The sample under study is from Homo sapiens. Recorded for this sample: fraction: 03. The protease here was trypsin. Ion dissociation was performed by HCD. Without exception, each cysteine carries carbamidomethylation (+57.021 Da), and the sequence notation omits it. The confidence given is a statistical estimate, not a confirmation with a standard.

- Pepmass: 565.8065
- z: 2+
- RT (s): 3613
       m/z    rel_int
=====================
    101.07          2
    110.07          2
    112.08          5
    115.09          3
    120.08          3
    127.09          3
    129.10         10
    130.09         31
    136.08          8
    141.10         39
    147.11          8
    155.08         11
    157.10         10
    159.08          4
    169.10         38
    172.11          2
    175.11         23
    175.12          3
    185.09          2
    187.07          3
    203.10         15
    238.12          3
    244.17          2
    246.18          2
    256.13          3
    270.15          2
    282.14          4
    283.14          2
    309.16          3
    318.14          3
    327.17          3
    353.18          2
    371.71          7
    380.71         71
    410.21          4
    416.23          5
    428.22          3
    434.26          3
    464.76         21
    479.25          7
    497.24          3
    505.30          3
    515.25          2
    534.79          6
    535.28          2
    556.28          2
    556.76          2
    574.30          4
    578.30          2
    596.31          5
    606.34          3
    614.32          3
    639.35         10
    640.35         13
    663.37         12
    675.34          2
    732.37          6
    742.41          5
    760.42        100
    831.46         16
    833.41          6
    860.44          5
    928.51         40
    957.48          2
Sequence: TTPAPGTATSVK, probability 0.99
Modifications: none
Elemental formula: C48H83N13O18
Source protein: Mucin-5AC (MUC5AC, P98088)
Organism: Homo sapiens
Measured neutral mass: 1129.598 Da
Order not shown by the fragments: T9-S10
Peaks accounted for: 127.09 = internal-PG-CO, 129.10 = y1-H2O, 130.09 = y1-NH3, 141.10 = internal-PA-CO, 147.11 = y1, 155.08 = internal-PG, 159.08 = internal-GT, 169.10 = internal-PA, 175.11 = a2, 185.09 = b2-H2O, 203.10 = b2, 238.12 = internal-PGT-H2O, 246.18 = y2, 256.13 = internal-PGT, 270.15 = internal-TPA, 282.14 = b3-H2O, 327.17 = internal-APGT, 353.18 = b4-H2O, 371.71 = y8-H2O^2+, 380.71 = y8^2+, 416.23 = y9^2+, 428.22 = internal-PGTAT, 434.26 = y4, 464.76 = y10^2+, 505.30 = y5, 606.34 = y6, 663.37 = y7, 742.41 = y8-H2O, 760.42 = y8, 831.46 = y9, 928.51 = y10